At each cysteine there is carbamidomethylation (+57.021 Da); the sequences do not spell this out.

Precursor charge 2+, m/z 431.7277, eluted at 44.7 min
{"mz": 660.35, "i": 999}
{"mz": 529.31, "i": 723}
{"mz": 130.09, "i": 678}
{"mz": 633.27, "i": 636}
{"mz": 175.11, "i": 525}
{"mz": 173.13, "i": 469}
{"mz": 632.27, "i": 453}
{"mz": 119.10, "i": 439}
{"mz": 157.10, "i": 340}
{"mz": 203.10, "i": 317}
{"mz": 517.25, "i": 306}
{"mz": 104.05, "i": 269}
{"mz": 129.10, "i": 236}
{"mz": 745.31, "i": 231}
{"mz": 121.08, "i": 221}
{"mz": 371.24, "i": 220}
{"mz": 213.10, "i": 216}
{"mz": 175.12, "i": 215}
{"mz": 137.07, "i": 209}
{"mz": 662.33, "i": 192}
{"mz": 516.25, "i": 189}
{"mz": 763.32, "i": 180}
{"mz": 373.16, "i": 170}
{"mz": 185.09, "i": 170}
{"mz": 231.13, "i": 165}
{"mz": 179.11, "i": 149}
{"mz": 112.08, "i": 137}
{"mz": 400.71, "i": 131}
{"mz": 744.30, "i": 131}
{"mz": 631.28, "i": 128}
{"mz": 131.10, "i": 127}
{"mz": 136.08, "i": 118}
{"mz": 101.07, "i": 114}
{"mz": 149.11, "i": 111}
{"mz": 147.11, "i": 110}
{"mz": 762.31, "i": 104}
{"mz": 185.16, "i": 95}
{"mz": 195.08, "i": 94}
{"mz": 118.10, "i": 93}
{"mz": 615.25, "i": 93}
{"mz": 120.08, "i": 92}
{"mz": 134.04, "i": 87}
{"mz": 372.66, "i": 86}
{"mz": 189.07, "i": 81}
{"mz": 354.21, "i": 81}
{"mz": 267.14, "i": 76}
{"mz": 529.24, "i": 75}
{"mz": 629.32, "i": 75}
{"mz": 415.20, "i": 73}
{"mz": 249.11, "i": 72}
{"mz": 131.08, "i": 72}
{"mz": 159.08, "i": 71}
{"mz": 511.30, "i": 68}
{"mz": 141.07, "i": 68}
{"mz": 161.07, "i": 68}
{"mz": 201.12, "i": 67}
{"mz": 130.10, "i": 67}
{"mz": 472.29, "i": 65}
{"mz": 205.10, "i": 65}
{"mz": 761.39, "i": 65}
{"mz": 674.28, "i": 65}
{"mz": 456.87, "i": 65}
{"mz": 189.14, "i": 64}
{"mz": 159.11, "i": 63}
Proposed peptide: TTMGTPVR
Reliability: confident, 99%
Alternative assignments: -
Mods: none | Monoisotopic mass: 861.4378 Da | Precursor error: +3.5 ppm | Intensity explained: 30% | Backbone bonds with an ion: 5 of 7 | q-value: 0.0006 | Order taken from the database: P6-V7
Identified fragments:
| m/z | ion |
|---|---|
| 104.05 | imm M |
| 175.11 | a2 |
| 175.12 | y1 |
| 185.09 | b2-H2O |
| 203.10 | b2 |
| 354.21 | y3-NH3 |
| 371.24 | y3 |
| 472.29 | y4 |
| 511.30 | y5-H2O |
| 529.31 | y5 |
| 660.35 | y6 |

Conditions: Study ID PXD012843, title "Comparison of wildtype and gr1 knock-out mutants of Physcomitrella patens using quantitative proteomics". Species of origin: Physcomitrium patens. The sample: material: protonema; treatment: low light; mixed genotypes: wild type background (plastid roGFP2 sensor line) and gr1 knockout. The sample was digested using trypsin. Which instrument and fragmentation? Q Exactive and HCD.